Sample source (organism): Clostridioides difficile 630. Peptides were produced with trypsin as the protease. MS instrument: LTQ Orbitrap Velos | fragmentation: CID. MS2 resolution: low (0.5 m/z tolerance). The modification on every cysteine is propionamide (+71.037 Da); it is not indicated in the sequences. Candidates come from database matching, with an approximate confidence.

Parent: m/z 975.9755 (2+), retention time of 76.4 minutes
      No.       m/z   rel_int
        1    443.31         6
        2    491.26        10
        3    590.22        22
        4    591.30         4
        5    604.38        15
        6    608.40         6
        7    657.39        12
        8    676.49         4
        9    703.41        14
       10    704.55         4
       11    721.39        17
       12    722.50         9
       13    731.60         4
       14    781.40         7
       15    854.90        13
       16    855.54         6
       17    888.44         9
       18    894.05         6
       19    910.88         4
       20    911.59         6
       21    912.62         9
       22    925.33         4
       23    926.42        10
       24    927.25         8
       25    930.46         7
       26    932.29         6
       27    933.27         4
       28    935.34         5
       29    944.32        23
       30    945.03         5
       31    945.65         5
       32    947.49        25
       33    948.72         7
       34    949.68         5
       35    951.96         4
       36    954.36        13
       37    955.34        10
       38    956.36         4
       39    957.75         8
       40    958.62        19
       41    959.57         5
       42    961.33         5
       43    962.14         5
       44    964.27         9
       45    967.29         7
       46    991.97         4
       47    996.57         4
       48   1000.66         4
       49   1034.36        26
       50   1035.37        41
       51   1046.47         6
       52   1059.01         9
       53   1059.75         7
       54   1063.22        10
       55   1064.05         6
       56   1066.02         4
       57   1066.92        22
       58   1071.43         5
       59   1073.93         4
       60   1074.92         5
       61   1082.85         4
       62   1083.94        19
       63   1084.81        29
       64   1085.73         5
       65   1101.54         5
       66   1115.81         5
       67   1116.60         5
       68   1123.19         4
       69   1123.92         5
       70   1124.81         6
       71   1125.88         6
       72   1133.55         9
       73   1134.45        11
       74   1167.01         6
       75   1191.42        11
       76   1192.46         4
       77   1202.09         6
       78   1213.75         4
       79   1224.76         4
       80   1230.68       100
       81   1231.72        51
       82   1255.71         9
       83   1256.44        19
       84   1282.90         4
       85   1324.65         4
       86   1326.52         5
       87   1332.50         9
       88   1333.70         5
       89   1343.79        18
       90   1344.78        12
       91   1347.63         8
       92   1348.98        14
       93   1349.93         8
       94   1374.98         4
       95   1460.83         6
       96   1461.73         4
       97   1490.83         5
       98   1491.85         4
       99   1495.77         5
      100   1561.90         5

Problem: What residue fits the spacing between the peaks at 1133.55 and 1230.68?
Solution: Delta = 97.13; match: proline (P) (residue mass 97.05).

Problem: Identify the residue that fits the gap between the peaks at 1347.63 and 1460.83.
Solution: Gap 113.20: leucine or isoleucine (L/I), residue mass 113.08.

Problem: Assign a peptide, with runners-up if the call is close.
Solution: ELFAM(+15.99)LPSVDEVLSDNR (almost certain)

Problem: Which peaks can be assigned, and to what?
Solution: b4-H2O 443.31 | y4 491.26 | b5-H2O 590.22 | y5 604.38 | b5 608.40 | y6 or b6-H2O 703.41 | b6 721.39 | b6 M+1 722.50 | y14 2+ 781.40 | y15 2+ 854.90 | y8-NH3 930.46 | y8 947.49 | y9 1046.47 | b10-H2O 1101.54 | y10 1133.55 | y11 1230.68 | y11 M+1 1231.72 | y12 1343.79 | y12 M+1 1344.78 | b12 1347.63 | b13 1460.83 | b13 M+1 1461.73 | y13 1490.83 | y13 M+1 1491.85 | y14 1561.90

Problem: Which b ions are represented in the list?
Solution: b5, b6, b12 and b13.